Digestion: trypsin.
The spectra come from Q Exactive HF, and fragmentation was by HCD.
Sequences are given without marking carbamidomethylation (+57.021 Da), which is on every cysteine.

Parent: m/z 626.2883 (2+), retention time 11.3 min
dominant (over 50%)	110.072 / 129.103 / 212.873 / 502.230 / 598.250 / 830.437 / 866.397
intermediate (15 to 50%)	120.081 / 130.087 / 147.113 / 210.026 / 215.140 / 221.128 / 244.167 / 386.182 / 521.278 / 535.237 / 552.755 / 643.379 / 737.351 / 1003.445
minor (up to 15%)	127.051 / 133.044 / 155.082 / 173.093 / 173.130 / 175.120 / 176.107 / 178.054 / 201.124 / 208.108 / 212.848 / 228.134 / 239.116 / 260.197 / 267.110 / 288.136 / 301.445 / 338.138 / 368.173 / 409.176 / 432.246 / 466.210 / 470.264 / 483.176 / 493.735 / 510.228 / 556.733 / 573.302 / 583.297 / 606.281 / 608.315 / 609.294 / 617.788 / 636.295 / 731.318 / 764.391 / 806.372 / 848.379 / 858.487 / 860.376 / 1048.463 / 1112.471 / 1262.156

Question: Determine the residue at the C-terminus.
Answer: Lysine, K.

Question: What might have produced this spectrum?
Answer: FTHETDTCLK
Match confidence: 99%
Not ruled out: -

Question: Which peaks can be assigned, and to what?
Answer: y1 (147.113) | y2 (260.197) | y4 (521.278) | y5 (636.295) | y6 (737.351) | y7 (866.397) | y8 (1003.445) | y8^2 (502.230) | y9^2 (552.755) | b3 (386.182) | y1-18 (129.103) | y1-17 (130.087) | y7-18 (848.379) | b3-18 (368.173) | a2 (221.128) | immonium H (110.072) | immonium F (120.081) | immonium C(cam) (133.044)

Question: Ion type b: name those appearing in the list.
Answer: b3.